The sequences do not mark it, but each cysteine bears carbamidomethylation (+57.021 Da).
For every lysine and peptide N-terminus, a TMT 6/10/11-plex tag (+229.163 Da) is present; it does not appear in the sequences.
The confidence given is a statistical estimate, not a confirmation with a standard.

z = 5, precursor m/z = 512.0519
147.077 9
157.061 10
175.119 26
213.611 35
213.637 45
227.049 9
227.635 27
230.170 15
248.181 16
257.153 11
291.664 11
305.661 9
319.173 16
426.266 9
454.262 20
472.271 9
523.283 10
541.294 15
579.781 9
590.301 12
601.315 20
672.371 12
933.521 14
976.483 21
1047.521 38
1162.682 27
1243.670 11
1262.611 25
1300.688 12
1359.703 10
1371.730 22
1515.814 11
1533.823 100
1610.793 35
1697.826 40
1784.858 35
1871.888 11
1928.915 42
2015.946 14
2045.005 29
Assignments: 175.119: y1, 227.635: b2++, 230.170: tag ion, 305.661: b4-H2O++, 319.173: y3, 426.266: a2, 454.262: b2, 523.283: b3-H2O, 541.294: b3, 590.301: y5, 1610.793: y13, 1697.826: y14, 1784.858: y15, 1871.888: y16, 1928.915: y17, 2015.946: y18
Leading candidate: SHSSGSSSSSSSEAKDRDSGR
Confidence: 0.99
Could also be: none found
Formula: C93[13C]8H168N32[15N]2O43 | Mass error: +0.7 ppm | Backbone bonds with an ion: 10 of 20 | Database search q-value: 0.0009 | Source protein: mRNA (2'-O-methyladenosine-N(6)-)-methyltransferase (PCIF1, Q9H4Z3) | Stretches of unproven order: S1-H2, S9-D16, R17-D18, S19-G20

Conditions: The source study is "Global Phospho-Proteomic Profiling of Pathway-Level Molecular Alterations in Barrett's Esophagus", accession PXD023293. The sample was taken from Homo sapiens. Sample details: material: esophageal biopsy; multiplexed: Barrett's esophagus, paired adjacent normal and non-Barrett's control biopsies. Digestion of the proteins employed trypsin. The instrument in this experiment was Q Exactive HF-X. Fragment m/z values are singly charged equivalents where a charge could be assigned, and as recorded otherwise.